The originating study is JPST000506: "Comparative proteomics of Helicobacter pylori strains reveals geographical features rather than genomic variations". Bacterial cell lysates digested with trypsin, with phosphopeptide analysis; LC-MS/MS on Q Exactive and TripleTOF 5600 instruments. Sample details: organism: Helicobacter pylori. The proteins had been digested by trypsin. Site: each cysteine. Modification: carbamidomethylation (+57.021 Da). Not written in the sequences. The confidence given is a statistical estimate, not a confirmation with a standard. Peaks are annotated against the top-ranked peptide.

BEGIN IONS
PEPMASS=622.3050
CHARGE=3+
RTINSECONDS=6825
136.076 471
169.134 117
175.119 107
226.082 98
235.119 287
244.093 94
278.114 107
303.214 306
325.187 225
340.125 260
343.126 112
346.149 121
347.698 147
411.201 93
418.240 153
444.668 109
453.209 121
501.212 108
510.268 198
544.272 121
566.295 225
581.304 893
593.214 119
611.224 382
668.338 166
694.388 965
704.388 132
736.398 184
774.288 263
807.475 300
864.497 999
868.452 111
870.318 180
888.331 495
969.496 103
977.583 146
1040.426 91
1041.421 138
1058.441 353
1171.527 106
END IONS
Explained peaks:
mz,ion
136.076,immonium Y
235.119,b2
278.114,YN internal
303.214,y2
346.149,b3-H2O
347.698,y5²⁺
418.240,y3
444.668,b7²⁺
501.212,b8²⁺
544.272,y13³⁺
581.304,y4
593.214,b5-H2O
611.224,b5
694.388,y5
774.288,b6
807.475,y6
864.497,y7
870.318,b7-H2O
888.331,b7
977.583,y8
1040.426,b9-H2O
1041.421,b9-NH3
1058.441,b9
1171.527,b10
Interpretation: HPESCYNLGIIYDRK 0.99
PTMs: only the fixed ones; Calculated mass: 1863.8938 Da; Precursor error: -0.3 ppm; Explained intensity: 76%; Bonds covered: 10 of 14; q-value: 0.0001; Protein's organism: Helicobacter pylori; Neutral mass: 1863.893 Da; Residues the ladder does not order: H1-P2, E3-C5, R14-K15